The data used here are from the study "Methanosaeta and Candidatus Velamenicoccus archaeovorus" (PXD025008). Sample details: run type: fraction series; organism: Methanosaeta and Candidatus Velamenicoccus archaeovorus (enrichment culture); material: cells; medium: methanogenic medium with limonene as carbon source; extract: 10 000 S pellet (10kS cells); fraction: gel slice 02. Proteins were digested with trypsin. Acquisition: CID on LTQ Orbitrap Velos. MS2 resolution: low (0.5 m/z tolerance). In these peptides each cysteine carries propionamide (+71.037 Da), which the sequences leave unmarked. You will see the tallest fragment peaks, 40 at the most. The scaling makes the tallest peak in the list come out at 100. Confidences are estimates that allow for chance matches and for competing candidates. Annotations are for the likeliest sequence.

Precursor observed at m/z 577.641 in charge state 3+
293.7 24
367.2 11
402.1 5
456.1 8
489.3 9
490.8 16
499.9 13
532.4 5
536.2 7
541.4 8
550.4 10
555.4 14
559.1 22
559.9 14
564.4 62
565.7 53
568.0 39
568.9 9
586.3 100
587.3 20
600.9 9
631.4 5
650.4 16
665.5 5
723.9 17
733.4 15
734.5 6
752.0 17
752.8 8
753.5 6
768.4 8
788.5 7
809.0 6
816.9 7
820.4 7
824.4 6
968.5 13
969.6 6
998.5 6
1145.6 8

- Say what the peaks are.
  y5 at 489.3, y6 at 586.3, y6++ at 293.7, y7 at 733.4, y7++ at 367.2, y8 at 820.4, b5 at 541.4, b7 at 753.5, b8 at 824.4, b9++ at 456.1, b10 at 998.5, b10++ at 499.9, b11 at 1145.6, b13++ at 665.5, b10-H2O++ at 490.8, b11-H2O++ at 564.4, y6 13C at 587.3, y7 13C at 734.5

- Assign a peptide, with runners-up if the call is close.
  LIKGEPDASSFPSGGIR
ID confidence: high
Competing matches: none close

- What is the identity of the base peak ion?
  m/z 586.3 is assigned as y6, that is, the last 6 residues (PSGGIR), charge 1+.

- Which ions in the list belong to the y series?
  y5, y6, y7 and y8.

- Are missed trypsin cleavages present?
  The missed-cleavage count is 1, with no cut after K3.